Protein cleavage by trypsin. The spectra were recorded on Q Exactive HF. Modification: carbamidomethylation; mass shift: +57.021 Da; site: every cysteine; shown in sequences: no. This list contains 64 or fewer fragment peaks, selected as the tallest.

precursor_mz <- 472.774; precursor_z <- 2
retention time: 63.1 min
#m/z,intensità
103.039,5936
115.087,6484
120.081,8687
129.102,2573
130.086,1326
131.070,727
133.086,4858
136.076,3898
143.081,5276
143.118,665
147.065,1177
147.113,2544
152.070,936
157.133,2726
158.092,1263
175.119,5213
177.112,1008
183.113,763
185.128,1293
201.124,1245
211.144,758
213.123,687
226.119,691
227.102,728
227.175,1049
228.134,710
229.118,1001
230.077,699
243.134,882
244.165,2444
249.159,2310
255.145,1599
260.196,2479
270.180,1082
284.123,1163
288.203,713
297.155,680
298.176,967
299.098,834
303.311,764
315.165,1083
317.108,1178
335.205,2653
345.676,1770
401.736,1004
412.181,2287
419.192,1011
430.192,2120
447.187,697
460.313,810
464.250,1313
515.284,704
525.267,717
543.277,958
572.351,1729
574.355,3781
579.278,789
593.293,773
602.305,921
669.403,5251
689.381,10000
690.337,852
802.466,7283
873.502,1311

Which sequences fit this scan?
AALDNSILK
Probability: 0.99
Lower-ranked matches: n/a

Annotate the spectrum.
147.113: y1; 260.196: y2; 460.313: y4; 574.355: y5; 689.381: y6; 802.466: y7; 401.736: y7++; 873.502: y8; 143.081: b2; 129.102: y1-H2O; 130.086: y1-NH3; 115.087: a2; 297.155: internal NSI-H2O; 299.098: internal DNS-H2O; 315.165: internal NSI; 317.108: internal DNS; 430.192: internal LDNS

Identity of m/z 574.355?
Assignment for m/z 574.355: y5, i.e. the last 5 residues (NSILK), charge 1+.